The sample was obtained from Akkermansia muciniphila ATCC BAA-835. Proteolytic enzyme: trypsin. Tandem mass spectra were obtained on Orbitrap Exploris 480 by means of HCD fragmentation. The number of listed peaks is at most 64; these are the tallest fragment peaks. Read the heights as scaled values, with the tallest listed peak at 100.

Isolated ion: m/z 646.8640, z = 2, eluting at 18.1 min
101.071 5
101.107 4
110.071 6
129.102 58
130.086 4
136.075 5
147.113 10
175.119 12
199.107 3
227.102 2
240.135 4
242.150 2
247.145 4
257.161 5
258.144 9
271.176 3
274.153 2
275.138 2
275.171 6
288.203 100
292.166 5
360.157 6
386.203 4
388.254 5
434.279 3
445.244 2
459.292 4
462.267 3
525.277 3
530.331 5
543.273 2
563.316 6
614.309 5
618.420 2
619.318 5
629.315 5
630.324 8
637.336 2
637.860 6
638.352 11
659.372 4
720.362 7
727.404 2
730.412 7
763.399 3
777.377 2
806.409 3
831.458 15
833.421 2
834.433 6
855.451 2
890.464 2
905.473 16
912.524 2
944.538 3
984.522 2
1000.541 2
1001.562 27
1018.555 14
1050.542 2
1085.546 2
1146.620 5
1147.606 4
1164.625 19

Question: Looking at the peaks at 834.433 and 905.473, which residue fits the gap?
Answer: The residue matching the gap of 71.040 is alanine (A), residue mass 71.037.

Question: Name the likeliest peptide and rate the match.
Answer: KYGLTAEAALQK
Match confidence: high

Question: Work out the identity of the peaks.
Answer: {"101.071": "immonium Q", "101.107": "a1", "129.102": "y1-H2O", "130.086": "y1-NH3", "136.075": "immonium Y", "147.113": "y1", "242.150": "int(LQ)", "257.161": "y2-H2O", "258.144": "y2-NH3", "274.153": "b2-H2O", "275.138": "b2-NH3", "275.171": "y2", "292.166": "b2", "388.254": "y3", "434.279": "a4", "445.244": "b4-NH3", "459.292": "y4", "462.267": "b4", "530.331": "y5", "563.316": "b5", "637.860": "parent-H2O 2+", "638.352": "parent-NH3 2+", "659.372": "y6", "730.412": "y7", "763.399": "b7", "831.458": "y8", "834.433": "b8", "905.473": "b9", "944.538": "y9", "1000.541": "b10-H2O", "1001.562": "y10", "1018.555": "b10", "1146.620": "b11", "1147.606": "y11-NH3", "1164.625": "y11"}

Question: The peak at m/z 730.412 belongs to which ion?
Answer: The signal at m/z 730.412 corresponds to y7, namely the last 7 residues (AEAALQK), charge 1+.

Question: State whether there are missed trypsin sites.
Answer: Missed cleavages: 1; C-terminal to K1.